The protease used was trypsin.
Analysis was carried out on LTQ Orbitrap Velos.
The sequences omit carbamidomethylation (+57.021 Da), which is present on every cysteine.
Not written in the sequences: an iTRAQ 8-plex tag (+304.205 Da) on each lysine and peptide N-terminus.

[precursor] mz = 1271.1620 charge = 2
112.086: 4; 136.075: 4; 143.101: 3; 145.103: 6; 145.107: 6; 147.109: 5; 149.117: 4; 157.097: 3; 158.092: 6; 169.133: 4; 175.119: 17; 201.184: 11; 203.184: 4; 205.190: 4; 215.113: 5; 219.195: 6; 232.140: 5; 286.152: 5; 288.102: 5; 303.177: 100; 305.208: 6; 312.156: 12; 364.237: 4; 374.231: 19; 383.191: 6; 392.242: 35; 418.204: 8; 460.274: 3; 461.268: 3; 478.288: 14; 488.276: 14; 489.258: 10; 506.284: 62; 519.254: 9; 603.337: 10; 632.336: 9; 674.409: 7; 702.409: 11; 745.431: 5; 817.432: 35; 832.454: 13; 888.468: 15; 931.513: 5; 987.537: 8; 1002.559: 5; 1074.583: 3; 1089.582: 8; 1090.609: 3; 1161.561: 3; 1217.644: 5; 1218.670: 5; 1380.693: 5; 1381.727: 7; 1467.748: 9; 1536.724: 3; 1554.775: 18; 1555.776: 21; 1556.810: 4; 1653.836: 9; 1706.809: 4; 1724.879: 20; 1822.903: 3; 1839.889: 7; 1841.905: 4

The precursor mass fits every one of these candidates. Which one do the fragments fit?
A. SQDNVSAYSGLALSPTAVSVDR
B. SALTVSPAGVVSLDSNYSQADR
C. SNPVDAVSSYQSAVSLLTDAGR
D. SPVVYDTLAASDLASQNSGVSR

Pick C, SNPVDAVSSYQSAVSLLTDAGR. Matched b and y ions stand at 2 for A, 2 for B, 26 for C and 2 for D.

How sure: secure, 99%
Peak labels: 303.177 y_3; 506.284 b_2; 392.242 b_1; 817.432 b_5; 1555.776 y_15 M+1; 1724.879 y_17; 1554.775 y_15; 175.119 y_1; 888.468 b_6; 478.288 a_2; 488.276 b_2-H2O; 832.454 y_8; 312.156 int(PVD); 702.409 b_4; 603.337 b_3; 489.258 b_2-NH3; 632.336 y_6; 1653.836 y_16; 519.254 y_5; 1467.748 y_14; 987.537 b_7; 418.204 y_4; 1089.582 y_11; 1839.889 y_18; 674.409 a_4; 158.092 y_1-NH3; 383.191 int(PVDA); 286.152 y_3-NH3; 1380.693 y_13; 232.140 y_2; 745.431 y_7; 215.113 y_2-NH3; 1002.559 y_10; 931.513 y_9; 1217.644 y_12; 136.075 imm(Y); 112.086 imm(R-NH3); 1074.583 b_8; 1822.903 y_18-NH3